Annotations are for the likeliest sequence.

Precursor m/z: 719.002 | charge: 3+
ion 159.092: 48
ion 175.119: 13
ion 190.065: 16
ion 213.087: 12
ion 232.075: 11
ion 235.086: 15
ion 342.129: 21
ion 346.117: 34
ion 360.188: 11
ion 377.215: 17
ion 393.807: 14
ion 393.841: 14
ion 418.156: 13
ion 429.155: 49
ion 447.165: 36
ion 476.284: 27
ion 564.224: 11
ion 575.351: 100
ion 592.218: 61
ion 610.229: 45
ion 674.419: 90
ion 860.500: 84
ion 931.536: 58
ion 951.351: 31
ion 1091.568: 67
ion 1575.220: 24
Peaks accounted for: 159.092 = imm W | 175.119 = y(1) | 190.065 = a(1) | 213.087 = int PD | 232.075 = int C(cam)A | 342.129 = int PDE | 346.117 = b(2) | 360.188 = y(3)-NH3 | 377.215 = y(3) | 418.156 = int C(cam)AW | 429.155 = b(3)-H2O | 447.165 = b(3) | 476.284 = y(4) | 575.351 = y(5) | 592.218 = b(4)-H2O | 610.229 = b(4) | 674.419 = y(6) | 860.500 = y(7) | 931.536 = y(8) | 951.351 = b(7) | 1091.568 = y(9)
Top candidate: (cam)-C(cam)QTYPDEIC(cam)AWVVVTTR
Match probability: 0.75
Not ruled out: none of these (prob. 0.25)

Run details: Biological source: Rattus norvegicus. Scent marks, urine or clitoral gland extracts diluted in 25 mM ammonium bicarbonate, in-solution trypsin digestion; nanoLC C18 (50 cm) 3-40% acetonitrile gradient, Q Exactive or Q Exactive HF, DDA top-10 HCD, label-free quantification. Experimental condition: method: nanoLC-MS/MS, data-dependent acquisition, label-free. The proteins had been digested by trypsin.